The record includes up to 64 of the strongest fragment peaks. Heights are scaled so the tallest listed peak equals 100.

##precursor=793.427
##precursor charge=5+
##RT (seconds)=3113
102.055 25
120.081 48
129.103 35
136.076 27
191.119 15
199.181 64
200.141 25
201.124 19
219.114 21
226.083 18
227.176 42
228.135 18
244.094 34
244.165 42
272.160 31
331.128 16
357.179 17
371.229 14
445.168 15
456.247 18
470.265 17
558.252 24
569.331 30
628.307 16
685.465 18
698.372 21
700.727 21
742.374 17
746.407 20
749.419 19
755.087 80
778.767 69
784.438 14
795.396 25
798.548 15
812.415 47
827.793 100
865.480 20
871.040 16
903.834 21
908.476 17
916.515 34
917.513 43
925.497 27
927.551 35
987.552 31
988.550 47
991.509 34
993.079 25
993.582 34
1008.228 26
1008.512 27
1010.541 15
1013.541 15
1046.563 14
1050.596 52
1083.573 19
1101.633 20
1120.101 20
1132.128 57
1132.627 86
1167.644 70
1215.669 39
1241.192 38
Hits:
1) ILENVENISNENLFAYDMNENEKTIVKLLSKLPK [fairly confident, 90%]
Calculated mass: 3962.0711 Da
Matched intensity: 71%
Cleavages seen: 16 of 33
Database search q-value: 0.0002
From protein: Arginine--tRNA ligase (argS, Q6LYG5)
Protein positions: 461-494
Stretches of unproven order: E3-N4, S9-N12, N19-K27, L29-L32, P33-K34
Fragment matches:
y2 244.165
y6 685.465
y7 798.548
y16 2+ 927.551
y17 2+ 993.079
y18 2+ 1050.596
y18 3+ 700.727
y19 2+ 1132.128
y19 3+ 755.087
y20 2+ 1167.644
y20 3+ 778.767
y21 2+ 1241.192
y21 3+ 827.793
y22 3+ 865.480
y26 3+ 1013.541
b2 227.176
b4 470.265
b5 569.331
b6 698.372
b7 812.415
b8 925.497
y1-H2O 129.103
b7-NH3 795.396
b8-NH3 908.476
a2 199.181
int. FA-CO 191.119
int. NI-CO 200.141
int. FA 219.114
int. EN-H2O 226.083
int. NI 228.135
int. EN 244.094
int. SNE 331.128
int. LEN 357.179
int. SNEN 445.168
int. LENV 456.247
immonium E 102.055
immonium F 120.081
immonium Y 136.076
y17 2+ isotope 993.582
y19 2+ isotope 1132.627
Looks chimeric with: TVAVNLAGIEGTLAAGK (2+, m/z 792.95): b2 201.124, b3 272.160, b4 371.229, y8 746.407, y10 916.515, y11 987.552

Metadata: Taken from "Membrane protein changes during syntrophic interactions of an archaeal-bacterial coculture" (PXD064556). The study's record names Nitratidesulfovibrio vulgaris str. Hildenborough and Methanococcus maripaludis S2. Sample details: treatment: monoculture; material: whole cells; medium: CCMA medium, anaerobic, 37 °C; time: stationary phase. Enzyme: trypsin. Setup: Orbitrap Exploris 480, HCD.